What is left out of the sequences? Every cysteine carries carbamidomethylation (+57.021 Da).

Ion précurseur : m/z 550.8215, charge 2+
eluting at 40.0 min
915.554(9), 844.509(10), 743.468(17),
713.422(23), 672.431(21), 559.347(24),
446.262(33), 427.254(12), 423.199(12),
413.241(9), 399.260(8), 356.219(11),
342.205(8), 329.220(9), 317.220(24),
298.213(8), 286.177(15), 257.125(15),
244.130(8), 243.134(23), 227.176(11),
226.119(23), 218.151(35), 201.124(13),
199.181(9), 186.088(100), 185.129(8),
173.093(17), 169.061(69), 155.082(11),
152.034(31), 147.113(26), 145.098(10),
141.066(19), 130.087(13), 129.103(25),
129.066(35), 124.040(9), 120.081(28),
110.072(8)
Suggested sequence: GQATALIEVAK, probability 99%
Modified residues: none | Elemental formula: C48H85N13O16 | Calculated mass: 1099.6237 Da | Bonds covered: 9 of 10 | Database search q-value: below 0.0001 | Measured neutral mass: 1099.628 Da | Residues the ladder does not order: G1-Q2
What each peak is:
915.554(9) <y9>, 844.509(10) <y8>, 743.468(17) <y7>,
713.422(23) <?>, 672.431(21) <y6>, 559.347(24) <y5>,
446.262(33) <y4>, 427.254(12) <ALIE internal>, 423.199(12) <?>,
413.241(9) <IEVA internal>, 399.260(8) <TALI internal>, 356.219(11) <LIE internal>,
342.205(8) <IEV internal>, 329.220(9) <?>, 317.220(24) <y3>,
298.213(8) <ALI internal>, 286.177(15) <TAL internal>, 257.125(15) <b3>,
244.130(8) <ATA internal>, 243.134(23) <IE internal>, 227.176(11) <LI internal>,
226.119(23) <ATA-H2O internal>, 218.151(35) <y2>, 201.124(13) <y2-NH3>,
199.181(9) <LI-CO internal>, 186.088(100) <b2>, 185.129(8) <AL internal>,
173.093(17) <AT internal>, 169.061(69) <b2-NH3>, 155.082(11) <AT-H2O internal>,
152.034(31) <?>, 147.113(26) <y1>, 145.098(10) <AT-CO internal>,
141.066(19) <?>, 130.087(13) <y1-NH3>, 129.103(25) <y1-H2O>,
129.066(35) <?>, 124.040(9) <?>, 120.081(28) <?>,
110.072(8) <?>

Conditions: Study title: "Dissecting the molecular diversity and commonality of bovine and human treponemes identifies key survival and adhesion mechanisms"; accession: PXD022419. Conditions of this sample: material: cell pellet. Digestion of the proteins employed trypsin. Spectrometer: Q Exactive.